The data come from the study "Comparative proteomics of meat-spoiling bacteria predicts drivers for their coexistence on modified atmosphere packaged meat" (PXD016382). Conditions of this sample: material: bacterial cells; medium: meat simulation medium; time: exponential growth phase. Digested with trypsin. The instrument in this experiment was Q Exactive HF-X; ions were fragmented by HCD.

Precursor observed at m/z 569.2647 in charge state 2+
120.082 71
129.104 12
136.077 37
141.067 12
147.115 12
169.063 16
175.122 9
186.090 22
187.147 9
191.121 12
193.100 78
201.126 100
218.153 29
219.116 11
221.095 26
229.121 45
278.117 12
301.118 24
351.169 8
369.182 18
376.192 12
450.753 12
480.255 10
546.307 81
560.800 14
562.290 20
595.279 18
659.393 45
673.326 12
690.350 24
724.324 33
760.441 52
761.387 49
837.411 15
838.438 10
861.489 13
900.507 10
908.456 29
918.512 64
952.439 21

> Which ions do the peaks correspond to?
201.126 = y2-NH3, 120.082 = imm F, 724.324 = y6, 218.153 = y2, 301.118 = b3, 186.090 = b2, 952.439 = y8, 595.279 = y5, 169.063 = b2-NH3, 837.411 = y7, 129.104 = y1-H2O, 147.115 = y1, 480.255 = y4

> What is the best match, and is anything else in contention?
ANDLEDFDAK, 0.99
Likely also present: DLFAQTNEAK [z=2] - 229.121 = b2, 376.192 = b3, 562.290 = y5, 690.350 = y6, 761.387 = y7, 908.456 = y8